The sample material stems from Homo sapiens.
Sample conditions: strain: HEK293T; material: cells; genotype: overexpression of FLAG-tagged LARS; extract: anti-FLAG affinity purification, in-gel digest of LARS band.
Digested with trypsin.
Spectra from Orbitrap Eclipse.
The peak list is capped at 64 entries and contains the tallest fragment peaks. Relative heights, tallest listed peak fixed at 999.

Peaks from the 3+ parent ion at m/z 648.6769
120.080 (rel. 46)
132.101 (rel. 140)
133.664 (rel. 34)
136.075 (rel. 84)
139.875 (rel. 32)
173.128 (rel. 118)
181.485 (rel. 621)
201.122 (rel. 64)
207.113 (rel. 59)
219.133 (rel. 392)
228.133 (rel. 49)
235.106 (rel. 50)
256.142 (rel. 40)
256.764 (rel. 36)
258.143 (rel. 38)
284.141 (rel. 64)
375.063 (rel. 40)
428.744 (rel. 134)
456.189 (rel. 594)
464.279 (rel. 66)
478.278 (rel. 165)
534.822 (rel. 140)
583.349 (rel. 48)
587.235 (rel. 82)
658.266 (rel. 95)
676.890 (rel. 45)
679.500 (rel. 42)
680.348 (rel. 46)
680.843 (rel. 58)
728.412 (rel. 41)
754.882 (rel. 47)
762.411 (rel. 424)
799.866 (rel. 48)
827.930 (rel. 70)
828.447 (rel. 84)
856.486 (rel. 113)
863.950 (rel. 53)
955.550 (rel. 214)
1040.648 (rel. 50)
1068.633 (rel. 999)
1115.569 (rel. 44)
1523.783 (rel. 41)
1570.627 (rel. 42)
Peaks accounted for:
1068.63  b10
456.19  int(PWGD)
762.41  b14++
219.13  y2
955.55  b9
478.28  b9++
132.10  y1
534.82  b10++
428.74  b8++
856.49  b8
658.27  int(PWGDMA)
827.93  b15++
201.12  y2-H2O
284.14  int(PW)
228.13  int(QV)
583.35  b11++
728.41  b7
Call: IGLIHGHQVIPWGDMASL [secure]
Modified residues: none | Chemical formula: C89H138N24O23S | Calculated mass: 1943.0087 Da | Precursor error: +0.1 ppm | Explained intensity: 66% | Bond coverage: 9 of 17 | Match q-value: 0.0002 | Protein's organism: Homo sapiens